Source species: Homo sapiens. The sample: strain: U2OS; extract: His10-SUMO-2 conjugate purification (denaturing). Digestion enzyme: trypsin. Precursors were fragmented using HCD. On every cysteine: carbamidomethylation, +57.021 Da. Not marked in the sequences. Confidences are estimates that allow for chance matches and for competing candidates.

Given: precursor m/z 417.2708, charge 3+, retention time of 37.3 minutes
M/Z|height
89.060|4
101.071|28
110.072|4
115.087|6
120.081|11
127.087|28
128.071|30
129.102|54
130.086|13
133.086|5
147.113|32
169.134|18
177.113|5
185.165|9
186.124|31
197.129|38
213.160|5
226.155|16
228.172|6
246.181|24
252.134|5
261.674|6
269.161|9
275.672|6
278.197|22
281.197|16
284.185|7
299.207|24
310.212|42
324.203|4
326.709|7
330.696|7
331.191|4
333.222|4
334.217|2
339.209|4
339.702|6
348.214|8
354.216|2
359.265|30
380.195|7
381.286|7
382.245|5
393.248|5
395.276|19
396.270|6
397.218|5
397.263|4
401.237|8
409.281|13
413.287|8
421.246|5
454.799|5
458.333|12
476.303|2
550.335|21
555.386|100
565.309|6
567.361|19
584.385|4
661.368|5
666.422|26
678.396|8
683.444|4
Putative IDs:
1. (+43.01)-GKLPKQPVIVK (low)
2. GKLPK(+43.01)QPVIVK (very low)
Localization is not certain.
Neutral mass: 1248.791 Da
Annotated peaks, taking the likeliest candidate: 555.386 [y5+] | 129.102 [y1-H2O+] | 310.212 [int. PVI] | 147.113 [y1+] | 359.265 [y3+] | 101.071 [immonium Q] | 666.422 [y6-NH3+] | 246.181 [y2+] | 278.197 [y5++] | 550.335 [b5-NH3+] | 567.361 [b5+] | 409.281 [int. PVIV] | 130.086 [y1-NH3+] | 458.333 [y4+] | 678.396 [b6-NH3+] | 348.214 [b6++] | 284.185 [b5++] | 339.702 [b6-NH3++] | 228.172 [y2-H2O+] | 275.672 [b5-NH3++] | 454.799 [y8++] | 324.203 [b3-H2O+] | 339.209 [b6-H2O++] | 683.444 [y6+] | 354.216 [int. PKQ]